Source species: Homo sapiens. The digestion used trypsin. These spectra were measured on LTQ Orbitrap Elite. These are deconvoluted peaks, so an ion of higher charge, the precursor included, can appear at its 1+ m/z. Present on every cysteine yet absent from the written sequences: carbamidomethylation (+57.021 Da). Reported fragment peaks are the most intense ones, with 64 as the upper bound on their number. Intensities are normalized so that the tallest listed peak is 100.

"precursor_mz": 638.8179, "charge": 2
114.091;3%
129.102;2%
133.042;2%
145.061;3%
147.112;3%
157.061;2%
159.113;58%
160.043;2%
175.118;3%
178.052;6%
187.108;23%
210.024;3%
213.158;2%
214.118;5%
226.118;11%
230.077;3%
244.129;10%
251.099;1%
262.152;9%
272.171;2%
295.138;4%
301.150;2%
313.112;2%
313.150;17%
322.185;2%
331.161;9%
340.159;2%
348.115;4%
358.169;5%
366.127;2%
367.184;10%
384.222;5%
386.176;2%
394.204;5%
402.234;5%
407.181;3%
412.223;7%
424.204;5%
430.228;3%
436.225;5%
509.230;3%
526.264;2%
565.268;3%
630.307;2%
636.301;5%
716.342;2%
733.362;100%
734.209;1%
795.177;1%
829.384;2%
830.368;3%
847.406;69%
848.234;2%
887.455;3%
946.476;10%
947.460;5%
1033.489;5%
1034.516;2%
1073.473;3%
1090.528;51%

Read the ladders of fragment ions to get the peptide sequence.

In neutral form, the 2+ precursor at m/z 638.8179 has a mass of 1275.621 Da.

y ladder, starting at 19.018 for water plus a proton, read from the C-terminus:
y1 175.118: +156.100 = R
y2 322.185: +147.067 = F
y3 436.225: +114.040 = N
y4 565.268: +129.043 = E
y5 636.301: +71.033 = A
y6 733.362: +97.061 = P
y7 847.406: +114.044 = N
y8 946.476: +99.070 = V
y9 1033.489: +87.013 = S
y10 1090.528: +57.039 = G
From the last y ion to the whole peptide (MH+): 186.10 = a gap (could be S + V, in either order)

b fragments, read from the N-terminus, starting with one proton (1.007):
b2 187.108: +186.101 = a gap (could be S + V, in either order)
b3 244.129: +57.021 = G
b4 331.161: +87.032 = S
b5 430.228: +99.067 = V

These singly charged ions give only part of the sequence: [gap 186.101]GSVNPAENFR.

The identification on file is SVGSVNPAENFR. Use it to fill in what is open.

SV weighs 186.100, for the gap of 186.101.
The peptide's calculated mass is 1275.621 Da.

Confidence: high
Peak identities:
ion	m/z
int GS	145.061
a2	159.113
y1	175.118
b2	187.108
int VN	214.118
b3-H2O	226.118
b3	244.129
int SVN	301.150
b4-H2O	313.150
y2	322.185
b4	331.161
int GSVN	358.169
y6^2+	367.184
a5	402.234
b5-H2O	412.223
y7^2+	424.204
b5	430.228
y3	436.225
b6-H2O	526.264
y4	565.268
parent-NH3^2+	630.307
y5	636.301
y6-NH3	716.342
y6	733.362
y7-H2O	829.384
y7-NH3	830.368
y7	847.406
y8	946.476
y9	1033.489
y10	1090.528